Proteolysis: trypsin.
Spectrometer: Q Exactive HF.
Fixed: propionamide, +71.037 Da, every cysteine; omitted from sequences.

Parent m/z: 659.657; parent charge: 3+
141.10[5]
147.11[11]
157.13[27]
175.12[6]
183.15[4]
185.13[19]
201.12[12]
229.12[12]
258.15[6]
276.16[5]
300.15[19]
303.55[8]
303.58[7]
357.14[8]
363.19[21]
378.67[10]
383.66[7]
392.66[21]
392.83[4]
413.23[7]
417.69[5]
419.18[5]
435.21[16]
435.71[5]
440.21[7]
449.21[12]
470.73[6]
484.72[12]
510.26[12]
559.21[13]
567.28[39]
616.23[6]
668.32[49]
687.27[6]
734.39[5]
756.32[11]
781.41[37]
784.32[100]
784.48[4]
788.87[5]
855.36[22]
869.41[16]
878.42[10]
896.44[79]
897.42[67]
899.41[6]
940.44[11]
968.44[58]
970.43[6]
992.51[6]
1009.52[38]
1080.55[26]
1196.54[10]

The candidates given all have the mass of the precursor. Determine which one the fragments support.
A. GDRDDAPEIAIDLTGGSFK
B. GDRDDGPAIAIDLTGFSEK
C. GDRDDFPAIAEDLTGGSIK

The answer is B, GDRDDGPAIAIDLTGFSEK.

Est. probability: 0.99
Peak assignments:
147.11  y1
157.13  internal-AI-CO
185.13  internal-AI
201.12  internal-ID-CO
229.12  internal-ID
258.15  y2-H2O
276.16  y2
300.15  internal-AID
357.14  b7^2
363.19  y3
383.66  b8-H2O^2
392.66  b8^2
440.21  b9-H2O^2
449.21  b9^2
484.72  b10^2
510.26  y4
559.21  b5
567.28  y5
616.23  b6
668.32  y6
756.32  a8
781.41  y7
784.32  b8
878.42  y8-H2O
896.44  y8
968.44  b10
1009.52  y9
1080.55  y10
1196.54  b12